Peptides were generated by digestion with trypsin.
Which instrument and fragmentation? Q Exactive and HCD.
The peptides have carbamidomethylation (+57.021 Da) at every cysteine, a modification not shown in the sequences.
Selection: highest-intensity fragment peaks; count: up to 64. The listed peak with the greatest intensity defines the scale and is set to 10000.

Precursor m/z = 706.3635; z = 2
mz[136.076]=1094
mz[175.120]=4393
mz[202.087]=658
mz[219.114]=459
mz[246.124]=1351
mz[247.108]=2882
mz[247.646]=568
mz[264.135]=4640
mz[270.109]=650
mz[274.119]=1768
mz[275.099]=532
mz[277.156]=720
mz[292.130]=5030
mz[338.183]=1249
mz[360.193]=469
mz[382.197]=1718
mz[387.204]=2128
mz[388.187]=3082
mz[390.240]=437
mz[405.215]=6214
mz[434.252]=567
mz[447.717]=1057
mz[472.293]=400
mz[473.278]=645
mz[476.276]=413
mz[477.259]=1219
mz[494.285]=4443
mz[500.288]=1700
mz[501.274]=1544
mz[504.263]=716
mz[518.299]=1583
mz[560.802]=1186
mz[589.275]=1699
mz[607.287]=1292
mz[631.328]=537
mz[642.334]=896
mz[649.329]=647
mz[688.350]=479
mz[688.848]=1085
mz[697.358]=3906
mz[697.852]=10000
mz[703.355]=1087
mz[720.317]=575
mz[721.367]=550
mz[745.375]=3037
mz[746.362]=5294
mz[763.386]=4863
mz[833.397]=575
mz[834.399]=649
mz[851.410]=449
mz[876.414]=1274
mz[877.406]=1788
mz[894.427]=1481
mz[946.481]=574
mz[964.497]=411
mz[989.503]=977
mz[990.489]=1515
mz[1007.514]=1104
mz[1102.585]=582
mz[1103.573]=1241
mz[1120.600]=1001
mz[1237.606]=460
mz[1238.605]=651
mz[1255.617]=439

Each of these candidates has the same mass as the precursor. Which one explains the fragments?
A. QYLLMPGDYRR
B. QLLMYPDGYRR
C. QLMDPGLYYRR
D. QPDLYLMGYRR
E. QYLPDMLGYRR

Option A. Matched b and y ion counts: 15 for A, 7 for B, 4 for C, 4 for D and 10 for E.

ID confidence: 0.95
What each peak is:
136.076: immonium Y
175.120: y1
264.135: a2
270.109: int. PGD
274.119: b2-H2O
277.156: int. YL
292.130: b2
382.197: y6(2+)
387.204: b3-H2O
388.187: b3-NH3
390.240: int. YLL
405.215: b3
447.717: y7(2+)
476.276: y3-H2O
477.259: y3-NH3
494.285: y3
500.288: b4-H2O
501.274: b4-NH3
504.263: y8(2+)
518.299: b4
560.802: y9(2+)
589.275: int. PGDYR
631.328: b5-H2O
642.334: y10(2+)
697.358: precursor-H2O(2+)
697.852: precursor-NH3(2+)
745.375: y6-H2O
746.362: y6-NH3
763.386: y6
876.414: y7-H2O
877.406: y7-NH3
894.427: y7
989.503: y8-H2O
990.489: y8-NH3
1007.514: y8
1102.585: y9-H2O
1103.573: y9-NH3
1120.600: y9
1237.606: b10
1238.605: b10 isotope